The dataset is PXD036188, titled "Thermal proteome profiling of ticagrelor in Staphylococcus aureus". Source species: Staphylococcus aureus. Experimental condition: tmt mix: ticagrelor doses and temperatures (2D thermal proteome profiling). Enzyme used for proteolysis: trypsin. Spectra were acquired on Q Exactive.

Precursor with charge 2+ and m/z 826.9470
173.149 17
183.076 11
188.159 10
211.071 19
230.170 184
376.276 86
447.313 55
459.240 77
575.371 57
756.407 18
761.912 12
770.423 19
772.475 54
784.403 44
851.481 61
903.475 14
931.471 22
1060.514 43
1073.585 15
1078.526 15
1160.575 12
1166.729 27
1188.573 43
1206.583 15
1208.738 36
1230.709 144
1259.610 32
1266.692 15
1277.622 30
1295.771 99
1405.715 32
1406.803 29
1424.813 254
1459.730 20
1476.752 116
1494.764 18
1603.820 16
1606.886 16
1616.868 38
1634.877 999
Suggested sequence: [Acetyl]-ADESK[TMT6plex]FEQAK[TMT6plex] 99%
Mods: acetylation on the N-terminus, a TMT 6/10/11-plex tag on K5 and a TMT 6/10/11-plex tag on K10; Formula: C67[13C]8H119N15[15N]2O24; Calculated mass: 1651.8823 Da; Error: -1.7 ppm; Matched intensity: 41%; Bonds covered: 8 of 9; Species: Staphylococcus aureus; Measured neutral mass: 1651.879 Da; Order taken from the database: F6-E7
Peak labels: 211.07 [b2-18] | 230.17 [intact tag] | 376.28 [y1] | 447.31 [y2] | 575.37 [y3] | 761.91 [y9-17^2] | 770.42 [y9^2] | 784.40 [b5-18] | 851.48 [y5] | 931.47 [b6-18] | 1060.51 [b7-18] | 1078.53 [b7] | 1188.57 [b8-18] | 1206.58 [b8] | 1208.74 [y6] | 1259.61 [b9-18] | 1277.62 [b9] | 1295.77 [y7] | 1406.80 [y8-18] | 1424.81 [y8]